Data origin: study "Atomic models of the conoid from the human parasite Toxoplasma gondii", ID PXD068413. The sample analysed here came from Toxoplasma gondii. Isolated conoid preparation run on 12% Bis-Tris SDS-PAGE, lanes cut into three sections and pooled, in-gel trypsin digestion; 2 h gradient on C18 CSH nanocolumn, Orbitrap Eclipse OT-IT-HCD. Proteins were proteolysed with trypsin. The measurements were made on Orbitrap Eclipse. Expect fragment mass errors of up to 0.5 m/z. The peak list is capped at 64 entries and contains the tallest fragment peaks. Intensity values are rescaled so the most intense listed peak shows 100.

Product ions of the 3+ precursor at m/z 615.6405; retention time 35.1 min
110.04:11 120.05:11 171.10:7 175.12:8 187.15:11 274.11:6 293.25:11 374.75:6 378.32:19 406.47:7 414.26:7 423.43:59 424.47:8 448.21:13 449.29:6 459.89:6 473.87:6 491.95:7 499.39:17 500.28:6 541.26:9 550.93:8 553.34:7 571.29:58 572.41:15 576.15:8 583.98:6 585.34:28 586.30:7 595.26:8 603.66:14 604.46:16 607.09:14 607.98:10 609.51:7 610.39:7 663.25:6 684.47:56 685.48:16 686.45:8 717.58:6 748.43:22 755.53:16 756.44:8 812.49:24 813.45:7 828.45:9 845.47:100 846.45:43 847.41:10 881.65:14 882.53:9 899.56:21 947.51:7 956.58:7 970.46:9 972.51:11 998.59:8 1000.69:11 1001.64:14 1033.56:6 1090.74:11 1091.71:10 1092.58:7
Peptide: RVEADLAGSTPYHC(cam)LR 99%
Mods: carbamidomethylation on C14; Calculated monoisotopic mass: 1843.8999 Da; Bond coverage: 10 of 15; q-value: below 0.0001; Taxon: Toxoplasma gondii; Precursor neutral mass: 1843.900 Da
Peak identities: 110.04: Imm-H; 175.12: y1; 293.25: y4²⁺; 374.75: y5²⁺; 378.32: b7²⁺; 423.43: y6²⁺; 448.21: y3; 473.87: y7²⁺; 491.95: b10-H2O²⁺; 553.34: b5-H2O; 571.29: b5; 572.41: b5 13C; 585.34: y4; 586.30: y4 13C; 684.47: b6; 685.48: b6 13C; 748.43: y5; 755.53: b7; 756.44: b7 13C; 812.49: b8; 813.45: b8 13C; 828.45: y6-NH3; 845.47: y6; 846.45: y6 13C; 899.56: b9; 1000.69: b10; 1033.56: y8